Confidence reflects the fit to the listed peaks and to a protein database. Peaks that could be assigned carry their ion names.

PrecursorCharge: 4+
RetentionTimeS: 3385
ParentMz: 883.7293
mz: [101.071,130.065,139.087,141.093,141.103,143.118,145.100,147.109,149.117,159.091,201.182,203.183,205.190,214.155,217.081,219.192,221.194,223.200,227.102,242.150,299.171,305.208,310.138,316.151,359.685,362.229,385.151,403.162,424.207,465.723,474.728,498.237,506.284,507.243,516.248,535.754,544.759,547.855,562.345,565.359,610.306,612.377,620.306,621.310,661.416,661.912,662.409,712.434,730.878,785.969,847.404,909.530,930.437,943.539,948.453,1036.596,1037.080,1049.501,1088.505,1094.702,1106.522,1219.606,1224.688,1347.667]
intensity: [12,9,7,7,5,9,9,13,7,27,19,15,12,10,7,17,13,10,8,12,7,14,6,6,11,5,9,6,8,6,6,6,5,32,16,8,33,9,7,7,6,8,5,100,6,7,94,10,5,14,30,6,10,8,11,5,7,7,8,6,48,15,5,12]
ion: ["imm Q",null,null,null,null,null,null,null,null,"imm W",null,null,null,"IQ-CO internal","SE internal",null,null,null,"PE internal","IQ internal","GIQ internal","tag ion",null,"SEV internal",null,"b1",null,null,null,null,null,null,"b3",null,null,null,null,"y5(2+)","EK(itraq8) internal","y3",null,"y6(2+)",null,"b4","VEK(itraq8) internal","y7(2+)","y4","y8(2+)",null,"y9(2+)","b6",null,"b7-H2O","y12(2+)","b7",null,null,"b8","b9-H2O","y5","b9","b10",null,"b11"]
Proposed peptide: (itraq8)-GGSDPETTGIQIWSEVFTVEK(itraq8)PGGK(itraq8), probability 0.99
Share of listed intensity explained: 61% | Bond coverage: 17 of 24 | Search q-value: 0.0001 | Precursor neutral mass: 3530.888 Da

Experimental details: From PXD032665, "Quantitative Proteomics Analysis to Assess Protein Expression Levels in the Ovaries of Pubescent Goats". Organism: Capra hircus. Sample details: strain: Anhui white goat; material: ovary; itraq mix: prepubertal and pubertal ovaries. The protein sample was treated with trypsin for digestion. Measurements were performed with Q Exactive HF as the instrument.